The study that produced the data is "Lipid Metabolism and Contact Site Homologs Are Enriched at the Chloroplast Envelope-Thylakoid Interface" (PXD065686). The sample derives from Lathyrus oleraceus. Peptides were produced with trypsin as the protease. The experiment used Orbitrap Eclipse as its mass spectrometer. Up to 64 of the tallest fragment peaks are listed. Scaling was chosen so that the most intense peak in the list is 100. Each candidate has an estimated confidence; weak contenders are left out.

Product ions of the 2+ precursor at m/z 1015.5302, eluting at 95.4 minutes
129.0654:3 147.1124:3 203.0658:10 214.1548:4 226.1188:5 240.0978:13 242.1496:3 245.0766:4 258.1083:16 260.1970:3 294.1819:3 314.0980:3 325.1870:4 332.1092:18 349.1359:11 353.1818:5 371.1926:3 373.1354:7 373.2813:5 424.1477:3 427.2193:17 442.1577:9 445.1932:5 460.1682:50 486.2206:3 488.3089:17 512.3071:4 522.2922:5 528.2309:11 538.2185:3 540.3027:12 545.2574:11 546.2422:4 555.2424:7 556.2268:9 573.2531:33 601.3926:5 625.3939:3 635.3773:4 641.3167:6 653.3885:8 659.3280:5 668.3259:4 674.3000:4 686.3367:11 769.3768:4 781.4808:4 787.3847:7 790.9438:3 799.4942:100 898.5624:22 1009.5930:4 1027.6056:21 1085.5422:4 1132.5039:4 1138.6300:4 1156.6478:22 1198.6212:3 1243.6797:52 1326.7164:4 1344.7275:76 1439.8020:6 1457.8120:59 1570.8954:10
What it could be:
1. SDEQILTSEEVPTIDLLK, near certain
Modified residues: none | Theoretical neutral mass: 2029.0467 Da | Mass error: -0.4 ppm | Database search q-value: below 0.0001 | Protein's organism: Pisum sativum
Peak labels: 799.4942 -> y7 | 1344.7275 -> y12 | 1457.8120 -> y13 | 1243.6797 -> y11 | 460.1682 -> b4 | 573.2531 -> b5 | 1156.6478 -> y10 | 898.5624 -> y8 | 1027.6056 -> y9 | 332.1092 -> b3 | 427.2193 -> EVPT internal | 488.3089 -> y4 | 258.1083 -> EQ internal | 240.0978 -> EQ-H2O internal | 540.3027 -> PTIDL internal | 686.3367 -> b6 | 545.2574 -> a5 | 1570.8954 -> y14 | 203.0658 -> b2 | 556.2268 -> b5-NH3 | 442.1577 -> b4-H2O | 653.3885 -> PTIDLL internal | 555.2424 -> b5-H2O | 373.1354 -> DEQ internal | 787.3847 -> b7 | 1439.8020 -> y13-H2O | 373.2813 -> y3 | 353.1818 -> EQI-H2O internal | 601.3926 -> y5 | 445.1932 -> SEEV internal | 1326.7164 -> y12-H2O | 245.0766 -> DE internal | 781.4808 -> y7-H2O | 769.3768 -> b7-H2O | 1009.5930 -> y9-H2O | 1138.6300 -> y10-H2O | 668.3259 -> b6-H2O | 1132.5039 -> b10 | 214.1548 -> QI-CO internal | 260.1970 -> y2 | 242.1496 -> QI internal | 147.1124 -> y1 | 371.1926 -> EQI internal | 486.2206 -> DEQI internal | 314.0980 -> b3-H2O